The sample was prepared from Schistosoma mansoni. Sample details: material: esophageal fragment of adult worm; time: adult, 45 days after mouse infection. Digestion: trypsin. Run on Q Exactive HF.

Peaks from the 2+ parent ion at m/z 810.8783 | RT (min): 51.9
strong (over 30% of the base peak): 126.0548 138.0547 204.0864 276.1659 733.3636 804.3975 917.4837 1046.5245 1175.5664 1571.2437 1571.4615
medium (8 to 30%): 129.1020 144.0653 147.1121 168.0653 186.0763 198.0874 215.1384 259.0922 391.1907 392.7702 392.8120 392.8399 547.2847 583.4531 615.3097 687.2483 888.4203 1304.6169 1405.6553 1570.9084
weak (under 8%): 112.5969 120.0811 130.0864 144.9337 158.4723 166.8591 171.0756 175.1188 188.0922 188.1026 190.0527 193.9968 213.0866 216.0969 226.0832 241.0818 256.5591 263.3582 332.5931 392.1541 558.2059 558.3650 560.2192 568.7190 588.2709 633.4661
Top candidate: QSTEEELAWGVDTR
Confidence: 99%
Alternative assignments: none close
Modified residues: none | Calculated mass: 1619.7427 Da | Error: -0.4 ppm | Intensity explained: 44% | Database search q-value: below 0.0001 | From protein: C2 NT-type domain-containing protein (G4VLA4) | Protein positions: 151-164 | Species: Schistosoma mansoni | Precursor neutral mass: 1619.742 Da
Annotated peaks: 276.1659 (y2), 804.3975 (y7), 917.4837 (y8), 1175.5664 (y10), 733.3636 (y6), 1046.5245 (y9), 547.2847 (y5), 1304.6169 (y11), 1405.6553 (y12), 198.0874 (b2-H2O), 259.0922 (internal-EE), 391.1907 (y3), 687.2483 (b6-NH3), 558.2059 (b5-NH3), 175.1188 (y1), 241.0818 (internal-EE-H2O), 188.1026 (a2), 216.0969 (b2)